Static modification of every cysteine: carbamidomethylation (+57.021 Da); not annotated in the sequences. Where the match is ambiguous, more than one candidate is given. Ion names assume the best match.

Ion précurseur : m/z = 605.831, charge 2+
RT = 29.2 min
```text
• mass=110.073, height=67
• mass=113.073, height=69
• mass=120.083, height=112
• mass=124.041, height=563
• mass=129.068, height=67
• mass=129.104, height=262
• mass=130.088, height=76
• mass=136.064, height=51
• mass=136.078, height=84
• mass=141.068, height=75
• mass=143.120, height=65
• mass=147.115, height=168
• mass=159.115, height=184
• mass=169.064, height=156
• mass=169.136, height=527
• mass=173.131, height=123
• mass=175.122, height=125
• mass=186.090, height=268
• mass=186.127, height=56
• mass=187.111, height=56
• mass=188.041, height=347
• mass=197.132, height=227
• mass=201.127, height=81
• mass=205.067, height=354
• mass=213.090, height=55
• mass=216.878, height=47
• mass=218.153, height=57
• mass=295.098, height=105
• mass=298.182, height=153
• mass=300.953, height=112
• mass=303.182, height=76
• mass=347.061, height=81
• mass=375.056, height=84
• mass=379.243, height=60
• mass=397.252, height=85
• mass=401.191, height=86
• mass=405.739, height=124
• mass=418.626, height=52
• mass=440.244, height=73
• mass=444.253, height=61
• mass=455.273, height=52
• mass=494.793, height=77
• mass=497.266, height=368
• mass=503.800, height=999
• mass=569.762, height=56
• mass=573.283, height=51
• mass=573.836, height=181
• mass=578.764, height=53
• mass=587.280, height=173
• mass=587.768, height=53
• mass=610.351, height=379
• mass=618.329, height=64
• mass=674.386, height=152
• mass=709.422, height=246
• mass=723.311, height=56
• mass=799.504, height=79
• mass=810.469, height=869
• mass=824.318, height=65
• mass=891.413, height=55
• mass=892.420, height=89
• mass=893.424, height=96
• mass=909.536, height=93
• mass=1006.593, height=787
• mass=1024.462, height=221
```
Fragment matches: 175.122 = y1 +R, 303.182 = y2 +Q, 440.244 = y3 +H, 497.266 = y4 +G, 610.351 = y5 +I, 709.422 = y6 +V, 810.469 = y7 +T, 405.739 = y7²⁺, 909.536 = y8 +V, 455.273 = y8²⁺, 1006.593 = y9 +P, 503.800 = y9²⁺, 205.067 = b2 +GM[Oxidation], 401.191 = b4 +PV, 494.793 = y9-H2O²⁺, 141.068 = b2-CH4SO, 169.136 = internal-PV-CO, 173.131 = internal-VT-CO, 197.132 = internal-PV, 201.127 = internal-VT, 298.182 = internal-PVT, 397.252 = internal-PVTV, 110.073 = imm H
Top hit: GM[Oxidation]PVTVIGHQR
Certainty: 99%
PTMs: oxidation on M2 | Molecular formula: C51H87N17O15S | Theoretical neutral mass: 1209.6288 Da | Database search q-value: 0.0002 | Protein's organism: Brochothrix thermosphacta | Precursor neutral mass: 1209.647 Da | Residues whose order the peaks leave open: G1-M2

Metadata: Sample details: material: bacterial cells; medium: meat simulation medium; time: exponential growth phase. Protein cleavage by trypsin. The peptide ions were fragmented by HCD; the mass spectrometer was Q Exactive HF-X.